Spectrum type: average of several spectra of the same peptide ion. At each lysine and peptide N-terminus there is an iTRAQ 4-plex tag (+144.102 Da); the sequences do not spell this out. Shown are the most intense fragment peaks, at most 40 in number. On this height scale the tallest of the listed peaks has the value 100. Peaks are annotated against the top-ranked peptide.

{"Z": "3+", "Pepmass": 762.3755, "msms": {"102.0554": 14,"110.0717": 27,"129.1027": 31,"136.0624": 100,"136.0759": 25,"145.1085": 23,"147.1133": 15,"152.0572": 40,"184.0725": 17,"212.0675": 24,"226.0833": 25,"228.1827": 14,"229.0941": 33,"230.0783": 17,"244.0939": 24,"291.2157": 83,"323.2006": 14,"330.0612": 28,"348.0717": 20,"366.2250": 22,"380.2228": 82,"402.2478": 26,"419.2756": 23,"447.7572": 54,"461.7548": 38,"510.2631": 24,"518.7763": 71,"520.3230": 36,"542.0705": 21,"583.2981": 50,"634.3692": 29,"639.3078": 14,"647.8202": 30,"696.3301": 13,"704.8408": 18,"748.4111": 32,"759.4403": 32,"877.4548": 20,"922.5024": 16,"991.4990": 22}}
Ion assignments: 291.22 = y1; 380.22 = b4(2+); 518.78 = b6(2+); 583.30 = b7(2+); 461.75 = b5(2+); 520.32 = y3; 229.09 = internal NN; 759.44 = b4; 748.41 = y5; 647.82 = b8(2+); 634.37 = y4; 402.25 = y2-NH3; 226.08 = internal NE-H2O; 136.08 = Imm-Y; 244.09 = internal NE; 510.26 = b6-NH3(2+); 145.11 = tag ion; 419.28 = y2; 991.50 = y7; 877.45 = y6; 704.84 = b9(2+); 922.50 = b5; 639.31 = b8-NH3(2+); 323.20 = b3(2+); 102.06 = Imm-E; 696.33 = b9-NH3(2+)
Hits: {"KNNNYNEENENNTQK": "99%"}
Mods: only the fixed ones | Molecular formula: C85[13C]9H149N28[15N]3O35 | Bonds covered: 12 of 14 | Residues whose order the peaks leave open: K1-N3

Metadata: The sample originates from Plasmodium falciparum. The technique used to fragment the peptides was HCD.